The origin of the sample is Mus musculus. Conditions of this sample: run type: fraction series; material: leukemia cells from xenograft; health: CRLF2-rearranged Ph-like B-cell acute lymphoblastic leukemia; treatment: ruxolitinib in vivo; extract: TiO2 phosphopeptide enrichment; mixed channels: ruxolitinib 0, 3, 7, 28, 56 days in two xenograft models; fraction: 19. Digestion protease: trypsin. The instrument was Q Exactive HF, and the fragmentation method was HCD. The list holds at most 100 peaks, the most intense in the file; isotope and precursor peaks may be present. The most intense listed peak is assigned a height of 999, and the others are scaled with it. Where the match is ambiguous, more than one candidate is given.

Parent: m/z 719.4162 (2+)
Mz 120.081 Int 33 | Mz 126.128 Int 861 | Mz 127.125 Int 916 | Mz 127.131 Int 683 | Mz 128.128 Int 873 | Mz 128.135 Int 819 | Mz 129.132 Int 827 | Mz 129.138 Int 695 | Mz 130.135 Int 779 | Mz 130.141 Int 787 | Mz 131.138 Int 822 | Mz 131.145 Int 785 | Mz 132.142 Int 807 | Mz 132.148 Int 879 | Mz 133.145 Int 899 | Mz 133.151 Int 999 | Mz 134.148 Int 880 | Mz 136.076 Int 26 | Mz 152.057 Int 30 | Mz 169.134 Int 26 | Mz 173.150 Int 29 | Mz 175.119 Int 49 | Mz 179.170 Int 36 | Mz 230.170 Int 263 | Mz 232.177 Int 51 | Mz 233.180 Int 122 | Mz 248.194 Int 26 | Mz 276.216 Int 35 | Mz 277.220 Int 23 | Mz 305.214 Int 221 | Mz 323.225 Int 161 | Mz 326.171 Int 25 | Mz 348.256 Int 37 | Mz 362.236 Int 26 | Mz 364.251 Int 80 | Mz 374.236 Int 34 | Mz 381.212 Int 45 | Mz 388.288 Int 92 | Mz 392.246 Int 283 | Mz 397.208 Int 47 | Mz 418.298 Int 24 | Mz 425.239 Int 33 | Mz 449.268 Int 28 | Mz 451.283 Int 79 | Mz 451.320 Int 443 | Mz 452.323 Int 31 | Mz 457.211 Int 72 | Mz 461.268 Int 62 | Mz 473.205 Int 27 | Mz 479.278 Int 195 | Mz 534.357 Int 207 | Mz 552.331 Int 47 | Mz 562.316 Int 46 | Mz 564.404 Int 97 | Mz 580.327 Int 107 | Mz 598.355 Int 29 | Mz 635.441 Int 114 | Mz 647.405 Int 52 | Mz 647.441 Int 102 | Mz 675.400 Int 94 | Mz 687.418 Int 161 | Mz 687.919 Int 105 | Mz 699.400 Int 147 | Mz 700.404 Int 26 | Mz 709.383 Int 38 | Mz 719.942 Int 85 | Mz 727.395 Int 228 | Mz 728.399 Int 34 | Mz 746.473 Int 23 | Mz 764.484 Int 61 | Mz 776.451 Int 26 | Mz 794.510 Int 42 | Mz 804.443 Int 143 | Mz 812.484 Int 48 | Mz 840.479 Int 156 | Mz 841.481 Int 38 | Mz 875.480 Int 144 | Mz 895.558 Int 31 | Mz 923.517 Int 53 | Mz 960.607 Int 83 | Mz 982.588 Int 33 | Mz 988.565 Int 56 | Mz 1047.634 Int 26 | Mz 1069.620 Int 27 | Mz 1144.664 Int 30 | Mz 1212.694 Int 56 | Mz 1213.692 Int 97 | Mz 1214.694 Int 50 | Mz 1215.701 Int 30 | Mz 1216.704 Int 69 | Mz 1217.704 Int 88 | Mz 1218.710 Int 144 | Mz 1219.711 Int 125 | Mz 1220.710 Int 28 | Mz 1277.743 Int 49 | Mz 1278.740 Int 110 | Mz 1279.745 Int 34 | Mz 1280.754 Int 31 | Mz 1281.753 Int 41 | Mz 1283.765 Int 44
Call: (tmtpro)-SSTFLM(ox)K(tmtpro) [very high, 99%]
Modifications: a TMTpro tag on the N-terminus, oxidation on M6 and a TMTpro tag on K7 | Calculated monoisotopic mass: 1436.8194 Da | Precursor mass error: -1.1 ppm | Bond coverage: 6 of 6 | Organism: Mus musculus | Neutral mass: 1436.818 Da | Stretches of unproven order: none
Annotated peaks: 451.32 y1, 598.36 y2, 392.25 b1, 479.28 b2, 580.33 b3, 727.40 b4, 840.48 b5, 534.36 y2-CH4SO, 647.44 y3-CH4SO, 794.51 y4-CH4SO, 895.56 y5-CH4SO, 982.59 y6-CH4SO, 461.27 b2-H2O, 562.32 b3-H2O, 709.38 b4-H2O, 923.52 b6-CH4SO, 364.25 a1, 451.28 a2, 552.33 a3, 699.40 a4, 812.48 a5, 687.42 precursor-CH4SO 2+, 120.08 Imm-F, 305.21 whole tag, 126.13 reporter, 127.13 reporter, 127.13 reporter, 128.13 reporter, 128.14 reporter, 129.13 reporter, 129.14 reporter, 130.14 reporter, 130.14 reporter, 131.14 reporter, 131.15 reporter, 132.14 reporter, 132.15 reporter, 133.15 reporter, 133.15 reporter, 134.15 reporter, 452.32 y1 M+1, 687.92 precursor-CH4SO 2+ M+1, 700.40 a4 M+1, 728.40 b4 M+1, 841.48 b5 M+1